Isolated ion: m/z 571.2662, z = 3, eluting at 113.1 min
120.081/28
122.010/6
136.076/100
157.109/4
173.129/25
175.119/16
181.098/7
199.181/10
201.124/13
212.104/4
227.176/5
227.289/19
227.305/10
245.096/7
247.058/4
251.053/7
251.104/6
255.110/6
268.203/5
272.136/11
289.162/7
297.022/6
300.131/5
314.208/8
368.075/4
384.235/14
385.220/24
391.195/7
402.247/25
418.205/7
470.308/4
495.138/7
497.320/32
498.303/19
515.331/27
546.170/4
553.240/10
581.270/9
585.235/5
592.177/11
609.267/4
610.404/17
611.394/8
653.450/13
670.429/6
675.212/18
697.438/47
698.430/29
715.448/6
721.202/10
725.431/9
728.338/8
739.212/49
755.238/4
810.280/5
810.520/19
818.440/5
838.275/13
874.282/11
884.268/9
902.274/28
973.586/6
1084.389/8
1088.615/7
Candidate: M(ox)PC(mmts)TEDYLS(-h2o)LILNR (low)
Peak annotations:
175.119 y(1)
289.162 y(2)
402.247 y(3)
515.331 y(4)
697.438 y(6)
810.520 y(7)
973.586 y(8)
1088.615 y(9)
245.096 b(2)
495.138 b(4)
739.212 b(6)
902.274 b(7)
1084.389 b(9)
157.109 y(1)-H2O
272.136 y(2)-NH3
384.235 y(3)-H2O
385.220 y(3)-NH3
497.320 y(4)-H2O
498.303 y(4)-NH3
611.394 y(5)-NH3
181.098 b(2)-CH4SO
675.212 b(6)-CH4SO
721.202 b(6)-H2O
838.275 b(7)-CH4SO
884.268 b(7)-H2O
874.282 a(7)
199.181 internal LI-CO
227.176 internal LI
247.058 internal PC(mmts)
251.053 internal C(mmts)T
592.177 internal PC(mmts)TED
755.238 internal PC(mmts)TEDY
136.076 Imm-Y

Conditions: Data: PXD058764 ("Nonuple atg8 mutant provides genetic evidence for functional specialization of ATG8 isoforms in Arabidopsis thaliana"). The sample originates from Arabidopsis thaliana. Proteolytic enzyme: trypsin. Instrument: Orbitrap Exploris 480 (fragmentation by HCD).